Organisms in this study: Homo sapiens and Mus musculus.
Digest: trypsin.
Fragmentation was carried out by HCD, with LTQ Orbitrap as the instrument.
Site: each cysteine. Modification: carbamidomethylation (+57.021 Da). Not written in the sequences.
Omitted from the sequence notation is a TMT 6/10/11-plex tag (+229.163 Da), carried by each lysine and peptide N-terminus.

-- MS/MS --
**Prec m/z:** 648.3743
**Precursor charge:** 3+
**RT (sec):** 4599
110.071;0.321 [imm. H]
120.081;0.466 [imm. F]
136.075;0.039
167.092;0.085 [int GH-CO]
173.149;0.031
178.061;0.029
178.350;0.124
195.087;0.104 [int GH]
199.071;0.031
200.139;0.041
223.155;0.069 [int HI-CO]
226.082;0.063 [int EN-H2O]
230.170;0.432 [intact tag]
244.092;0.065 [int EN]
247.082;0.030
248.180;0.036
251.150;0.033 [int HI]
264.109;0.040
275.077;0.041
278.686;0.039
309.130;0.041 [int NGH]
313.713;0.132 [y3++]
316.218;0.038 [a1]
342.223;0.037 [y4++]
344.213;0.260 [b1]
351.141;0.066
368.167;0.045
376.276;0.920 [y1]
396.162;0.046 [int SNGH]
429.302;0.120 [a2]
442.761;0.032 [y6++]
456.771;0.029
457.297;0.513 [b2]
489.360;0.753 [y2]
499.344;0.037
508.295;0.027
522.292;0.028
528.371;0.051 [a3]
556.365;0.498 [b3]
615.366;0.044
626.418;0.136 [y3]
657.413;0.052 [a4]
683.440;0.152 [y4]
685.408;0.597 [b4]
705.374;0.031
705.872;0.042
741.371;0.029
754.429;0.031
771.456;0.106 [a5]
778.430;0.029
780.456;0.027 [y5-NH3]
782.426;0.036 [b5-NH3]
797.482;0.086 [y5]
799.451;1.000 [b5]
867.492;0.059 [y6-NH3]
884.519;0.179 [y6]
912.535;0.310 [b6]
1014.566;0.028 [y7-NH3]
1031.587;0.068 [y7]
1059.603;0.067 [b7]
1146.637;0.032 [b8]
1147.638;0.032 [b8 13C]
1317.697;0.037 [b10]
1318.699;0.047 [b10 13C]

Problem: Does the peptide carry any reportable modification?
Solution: None to report.

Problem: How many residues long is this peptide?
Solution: 13 residues.

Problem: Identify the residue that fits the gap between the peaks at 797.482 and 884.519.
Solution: It works out to 87.037, which fits serine (S) (residue mass 87.032).

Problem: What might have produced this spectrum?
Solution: NLVENLFSNGHIK (confidence 99%)

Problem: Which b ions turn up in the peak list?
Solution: b1, b2, b3, b4, b5, b6, b7, b8 and b10.

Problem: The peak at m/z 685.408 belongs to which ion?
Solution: m/z 685.408 is b4: the first 4 residues (NLVE), charge 1+.